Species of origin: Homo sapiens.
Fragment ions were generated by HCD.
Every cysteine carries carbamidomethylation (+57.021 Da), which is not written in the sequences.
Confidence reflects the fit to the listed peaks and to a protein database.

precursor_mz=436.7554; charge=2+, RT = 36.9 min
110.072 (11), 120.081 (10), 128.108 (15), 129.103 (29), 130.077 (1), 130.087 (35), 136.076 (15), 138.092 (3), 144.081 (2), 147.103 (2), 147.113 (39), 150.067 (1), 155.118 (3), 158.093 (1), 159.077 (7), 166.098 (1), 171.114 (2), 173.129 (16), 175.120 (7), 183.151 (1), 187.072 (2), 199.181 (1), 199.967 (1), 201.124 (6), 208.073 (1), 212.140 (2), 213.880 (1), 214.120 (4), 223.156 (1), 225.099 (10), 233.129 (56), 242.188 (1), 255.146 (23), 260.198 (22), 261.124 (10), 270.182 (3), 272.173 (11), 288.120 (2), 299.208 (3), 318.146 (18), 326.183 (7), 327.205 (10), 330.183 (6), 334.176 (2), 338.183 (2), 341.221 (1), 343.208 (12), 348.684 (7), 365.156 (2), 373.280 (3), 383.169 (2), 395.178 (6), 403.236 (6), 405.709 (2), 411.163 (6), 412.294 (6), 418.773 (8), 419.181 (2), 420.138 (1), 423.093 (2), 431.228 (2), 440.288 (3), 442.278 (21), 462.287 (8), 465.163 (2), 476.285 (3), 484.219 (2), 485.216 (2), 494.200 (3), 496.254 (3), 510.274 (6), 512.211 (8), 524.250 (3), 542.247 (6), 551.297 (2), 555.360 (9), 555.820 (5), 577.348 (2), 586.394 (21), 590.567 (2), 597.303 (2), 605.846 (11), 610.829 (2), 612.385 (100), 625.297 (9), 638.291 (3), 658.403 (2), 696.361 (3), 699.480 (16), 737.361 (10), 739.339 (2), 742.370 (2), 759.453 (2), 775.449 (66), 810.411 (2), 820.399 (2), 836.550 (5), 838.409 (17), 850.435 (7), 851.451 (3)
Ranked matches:
1) PYGLVAPR - firm, 99%
Mods: none
Molecular formula: C41H65N11O10
Precursor mass error: +5.3 ppm
Matched intensity: 44%
Bonds covered: 7 of 7
Organism: Homo sapiens
Annotated peaks: {"immonium Y": 136.076, "y1-NH3": 158.093, "internal-GL": 171.114, "y1": 175.120, "a2": 233.129, "y2-NH3": 255.146, "b2": 261.124, "internal-GLV": 270.182, "y2": 272.173, "b3": 318.146, "y3-NH3": 326.183, "internal-YGL": 334.176, "internal-GLVA": 341.221, "y3": 343.208, "a4": 403.236, "b4": 431.228, "y4": 442.278, "y5": 555.360, "y6": 612.385, "y7": 775.449}